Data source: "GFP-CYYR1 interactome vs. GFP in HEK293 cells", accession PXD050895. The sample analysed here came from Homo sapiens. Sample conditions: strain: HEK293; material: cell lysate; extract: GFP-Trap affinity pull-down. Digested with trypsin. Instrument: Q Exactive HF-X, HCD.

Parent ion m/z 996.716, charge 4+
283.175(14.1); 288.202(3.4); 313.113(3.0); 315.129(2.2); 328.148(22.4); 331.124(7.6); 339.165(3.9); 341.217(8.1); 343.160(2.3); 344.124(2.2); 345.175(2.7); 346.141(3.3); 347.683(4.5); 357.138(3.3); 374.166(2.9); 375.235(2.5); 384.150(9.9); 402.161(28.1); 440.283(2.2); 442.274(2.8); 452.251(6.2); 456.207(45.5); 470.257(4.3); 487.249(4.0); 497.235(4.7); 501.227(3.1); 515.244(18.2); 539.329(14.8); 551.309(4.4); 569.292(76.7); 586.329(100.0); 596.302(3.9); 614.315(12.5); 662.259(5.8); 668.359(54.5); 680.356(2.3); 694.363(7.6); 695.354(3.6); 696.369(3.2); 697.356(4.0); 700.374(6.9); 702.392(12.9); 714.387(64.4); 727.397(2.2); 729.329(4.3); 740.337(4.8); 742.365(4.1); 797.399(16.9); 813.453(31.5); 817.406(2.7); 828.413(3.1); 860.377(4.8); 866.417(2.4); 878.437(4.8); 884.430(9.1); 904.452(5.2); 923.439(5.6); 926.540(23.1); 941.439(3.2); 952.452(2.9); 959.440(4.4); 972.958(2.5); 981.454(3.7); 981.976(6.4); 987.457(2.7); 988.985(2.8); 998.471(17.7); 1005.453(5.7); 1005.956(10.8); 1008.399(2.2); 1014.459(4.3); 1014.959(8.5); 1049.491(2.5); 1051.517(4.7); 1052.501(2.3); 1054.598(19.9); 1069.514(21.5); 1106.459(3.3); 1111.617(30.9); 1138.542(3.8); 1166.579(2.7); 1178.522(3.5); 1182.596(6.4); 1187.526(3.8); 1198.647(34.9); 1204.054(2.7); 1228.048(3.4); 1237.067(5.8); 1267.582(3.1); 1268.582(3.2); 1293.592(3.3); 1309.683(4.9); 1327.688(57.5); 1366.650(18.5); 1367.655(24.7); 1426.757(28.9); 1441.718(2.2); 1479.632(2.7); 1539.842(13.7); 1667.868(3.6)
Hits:
#1 NDINEAVALLTNERPGLDYGGYEPMDSGGGPSPGPGGGPR (uncertain, 60%)
Observed mass: 3982.835 Da
Peak labels: y8 at 694.36, y8++ at 347.68, y10 at 878.44, y17++ at 740.34, b3 at 343.16, b9-NH3 at 923.44, b15-NH3++ at 817.41, b20-H2O++ at 1069.51